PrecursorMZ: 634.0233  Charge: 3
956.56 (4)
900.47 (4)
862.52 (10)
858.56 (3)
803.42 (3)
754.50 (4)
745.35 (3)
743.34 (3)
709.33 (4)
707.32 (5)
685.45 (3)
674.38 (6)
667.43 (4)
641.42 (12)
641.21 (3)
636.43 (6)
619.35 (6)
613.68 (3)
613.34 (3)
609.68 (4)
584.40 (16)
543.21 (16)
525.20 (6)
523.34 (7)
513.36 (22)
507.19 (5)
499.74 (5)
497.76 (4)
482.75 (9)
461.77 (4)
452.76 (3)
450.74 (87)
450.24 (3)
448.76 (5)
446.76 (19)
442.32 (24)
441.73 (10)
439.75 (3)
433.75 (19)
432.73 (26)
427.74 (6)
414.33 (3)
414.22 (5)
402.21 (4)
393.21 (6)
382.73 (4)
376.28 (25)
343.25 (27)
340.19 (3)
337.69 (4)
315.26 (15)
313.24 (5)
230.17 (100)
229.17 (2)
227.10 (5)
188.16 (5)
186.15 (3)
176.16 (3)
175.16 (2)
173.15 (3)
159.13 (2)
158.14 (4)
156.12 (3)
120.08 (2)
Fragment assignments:
imm(F) 120.08
tag ion 230.17
a1 315.26
b1 343.25
y1 376.28
y4-H2O²⁺ 393.21
y4²⁺ 402.21
a2 414.33
y5-H2O²⁺ 441.73
b2 442.32
y5²⁺ 450.74
y6-NH3²⁺ 499.74
b3 513.36
y2 523.34
int. PE(ca)LF 525.20
b4 584.40
y3 636.43
b5-H2O 667.43
b5 685.45
y4 803.42
y5 900.47
Candidates, best first:
#1 (tmt)-IVAATLSDPELFK(tmt) plus a calcium ion in place of two protons (+37.947 Da), site not determined 0.90
Species: Mus musculus

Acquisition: organism=Mus musculus. Conditions of this sample: strain: C57BL/6 background; material: tibialis anterior muscle; health: mixed: healthy and Duchenne muscular dystrophy models; time: 16 weeks of age; multiplexed genotypes: wild type, mdx, mdx52 (3 mice each); fraction: IEF fraction 44. Enzyme: trypsin. Recorded with HCD fragmentation (instrument: Q Exactive).